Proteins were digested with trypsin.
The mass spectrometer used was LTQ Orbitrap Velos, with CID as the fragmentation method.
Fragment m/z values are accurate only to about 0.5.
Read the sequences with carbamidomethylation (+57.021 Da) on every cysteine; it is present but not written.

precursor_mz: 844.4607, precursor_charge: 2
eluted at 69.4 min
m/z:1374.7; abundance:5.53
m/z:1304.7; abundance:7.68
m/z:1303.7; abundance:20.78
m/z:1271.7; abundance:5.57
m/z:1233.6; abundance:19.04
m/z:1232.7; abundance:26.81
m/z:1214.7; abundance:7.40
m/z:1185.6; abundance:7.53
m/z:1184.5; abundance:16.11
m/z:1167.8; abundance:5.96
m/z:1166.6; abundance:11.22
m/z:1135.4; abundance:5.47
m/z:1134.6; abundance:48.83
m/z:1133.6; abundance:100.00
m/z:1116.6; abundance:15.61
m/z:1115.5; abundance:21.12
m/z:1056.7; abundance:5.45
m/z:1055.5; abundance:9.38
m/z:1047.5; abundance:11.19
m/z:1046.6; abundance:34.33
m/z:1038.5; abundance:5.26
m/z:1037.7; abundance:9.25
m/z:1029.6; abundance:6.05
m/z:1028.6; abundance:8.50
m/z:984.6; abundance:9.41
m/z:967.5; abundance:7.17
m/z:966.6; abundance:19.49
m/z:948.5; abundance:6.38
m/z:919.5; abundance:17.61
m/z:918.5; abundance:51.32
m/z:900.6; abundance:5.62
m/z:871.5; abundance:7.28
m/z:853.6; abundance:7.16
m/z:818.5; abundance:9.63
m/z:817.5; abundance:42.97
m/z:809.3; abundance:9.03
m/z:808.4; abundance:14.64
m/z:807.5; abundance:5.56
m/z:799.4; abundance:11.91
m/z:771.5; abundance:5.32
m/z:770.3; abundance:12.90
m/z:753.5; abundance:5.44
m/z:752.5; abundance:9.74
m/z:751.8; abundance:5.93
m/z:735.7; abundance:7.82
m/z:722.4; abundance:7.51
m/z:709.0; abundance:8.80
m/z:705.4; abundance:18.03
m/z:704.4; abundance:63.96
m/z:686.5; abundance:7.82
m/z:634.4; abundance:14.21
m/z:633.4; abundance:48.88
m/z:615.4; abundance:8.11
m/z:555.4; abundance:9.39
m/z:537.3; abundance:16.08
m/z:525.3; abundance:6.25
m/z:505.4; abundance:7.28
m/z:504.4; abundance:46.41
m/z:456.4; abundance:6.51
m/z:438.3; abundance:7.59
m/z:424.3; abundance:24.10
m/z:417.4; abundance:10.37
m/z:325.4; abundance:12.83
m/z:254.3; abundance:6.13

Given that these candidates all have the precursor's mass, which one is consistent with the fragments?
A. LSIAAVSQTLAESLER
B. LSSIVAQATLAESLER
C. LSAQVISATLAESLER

A

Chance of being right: 99%
Peaks accounted for:
417.4: y3
438.3: b5-H2O
456.4: b5
504.4: y4
505.4: y4+i
537.3: b6-H2O
555.4: b6
615.4: y5-H2O
633.4: y5
634.4: y5+i
686.5: y6-H2O
704.4: y6
705.4: y6+i
752.5: b8-H2O
770.3: b8
771.5: b8+i
799.4: y7-H2O
817.5: y7
818.5: y7+i
853.6: b9-H2O
871.5: b9
900.6: y8-H2O
918.5: y8
919.5: y8+i
966.6: b10-H2O
984.6: b10
1028.6: y9-H2O
1037.7: b11-H2O
1046.6: y9
1047.5: y9+i
1055.5: b11
1056.7: b11+i
1115.5: y10-H2O
1133.6: y10
1134.6: y10+i
1166.6: b12-H2O
1214.7: y11-H2O
1232.7: y11
1233.6: y11+i
1271.7: b13
1303.7: y12
1304.7: y12+i
1374.7: y13